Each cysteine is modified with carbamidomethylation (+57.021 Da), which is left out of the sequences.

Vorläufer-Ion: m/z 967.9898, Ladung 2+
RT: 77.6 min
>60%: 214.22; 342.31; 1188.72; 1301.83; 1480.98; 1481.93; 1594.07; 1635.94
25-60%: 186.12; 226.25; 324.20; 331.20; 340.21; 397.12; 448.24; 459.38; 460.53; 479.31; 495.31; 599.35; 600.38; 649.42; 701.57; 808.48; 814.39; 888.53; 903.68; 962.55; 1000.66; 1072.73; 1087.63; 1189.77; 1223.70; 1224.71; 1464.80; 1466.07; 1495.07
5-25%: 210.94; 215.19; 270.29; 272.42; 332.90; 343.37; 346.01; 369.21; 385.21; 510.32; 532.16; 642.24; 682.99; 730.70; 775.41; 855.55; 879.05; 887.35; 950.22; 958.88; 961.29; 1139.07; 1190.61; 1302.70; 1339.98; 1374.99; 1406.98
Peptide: VNQIGSLTESM(+15.99)DAIELAK [highly likely, 90%]
Mass error: -0.8 ppm
Matched intensity: 29%
Bonds covered: 6 of 17
Order not shown by the fragments: V1-N2, G5-S6, T8-E15, L16-K18
Ion assignments: a2 = 186.12, b2 = 214.22, b3-H2O = 324.20, y3 = 331.20, b3 = 342.31, b5-NH3 = 495.31, b6 = 599.35, y8-H2O = 888.53, precursor-H2O(2+) = 958.88, y11 = 1223.70, y14 = 1480.98, y14 isotope = 1481.93, y15 = 1594.07

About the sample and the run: The peptides come from proteins digested with trypsin. The technique used to fragment the peptides was HCD. Fragment masses are of low resolution, good to about 0.5 m/z.